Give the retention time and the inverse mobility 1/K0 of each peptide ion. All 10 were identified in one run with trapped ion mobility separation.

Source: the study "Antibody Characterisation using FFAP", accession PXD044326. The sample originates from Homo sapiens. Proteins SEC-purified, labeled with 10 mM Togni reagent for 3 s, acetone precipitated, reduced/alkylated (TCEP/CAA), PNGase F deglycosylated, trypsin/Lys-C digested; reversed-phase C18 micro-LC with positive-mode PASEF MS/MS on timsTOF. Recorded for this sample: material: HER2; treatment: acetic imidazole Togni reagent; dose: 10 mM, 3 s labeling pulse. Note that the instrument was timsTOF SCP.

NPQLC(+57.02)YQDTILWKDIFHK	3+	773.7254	31.8	0.987
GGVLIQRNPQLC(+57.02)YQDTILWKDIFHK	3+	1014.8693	31.5	1.121
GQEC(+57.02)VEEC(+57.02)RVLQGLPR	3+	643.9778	21.3	0.865
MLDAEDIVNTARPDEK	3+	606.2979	22.3	0.878
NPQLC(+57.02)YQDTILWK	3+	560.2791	27.4	0.830
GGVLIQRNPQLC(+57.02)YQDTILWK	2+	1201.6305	28.4	1.259
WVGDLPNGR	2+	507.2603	15.6	0.827
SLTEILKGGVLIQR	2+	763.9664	27.4	1.054
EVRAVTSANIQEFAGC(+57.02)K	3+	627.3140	18.6	0.809
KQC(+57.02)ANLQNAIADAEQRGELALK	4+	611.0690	26.2	0.900